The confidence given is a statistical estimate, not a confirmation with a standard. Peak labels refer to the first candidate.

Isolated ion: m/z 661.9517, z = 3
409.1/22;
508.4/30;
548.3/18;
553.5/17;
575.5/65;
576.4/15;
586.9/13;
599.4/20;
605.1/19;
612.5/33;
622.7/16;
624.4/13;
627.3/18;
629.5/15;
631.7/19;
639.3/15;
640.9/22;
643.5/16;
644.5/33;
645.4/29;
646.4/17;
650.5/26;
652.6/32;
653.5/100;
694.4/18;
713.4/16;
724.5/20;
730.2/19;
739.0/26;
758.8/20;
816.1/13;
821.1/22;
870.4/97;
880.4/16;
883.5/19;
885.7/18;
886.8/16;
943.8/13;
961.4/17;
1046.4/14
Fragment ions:
m/z 508.4: y4
m/z 694.4: y5 +W
m/z 880.4: y6 +W
m/z 885.7: y15++
m/z 739.0: b13++
m/z 409.1: y3 or b4
Proposed peptide: DVGHADHADADWWVSM[Oxidation]R
Assignment confidence: very likely
Modifications: oxidation on M16 | Molecular formula: C85H118N26O28S | Monoisotopic mass: 1982.8330 Da | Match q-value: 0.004 | Protein match: Lipoxygenase (KP509_04G084600, A0A8T2V200) | Protein positions: 640-656 | Protein's organism: Ceratopteris richardii | Neutral mass: 1982.833 Da | Stretches of unproven order: D1-V2, G3-D11, V14-R17

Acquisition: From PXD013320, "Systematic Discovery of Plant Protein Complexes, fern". Origin (species): Ceratopteris richardii. Sample details: run type: fraction series; material: frond extract; extract: native extract, size exclusion chromatography. The digest was prepared with trypsin. The measurements were made on Orbitrap Fusion. The fragment scans are low resolution (about ±0.5 m/z).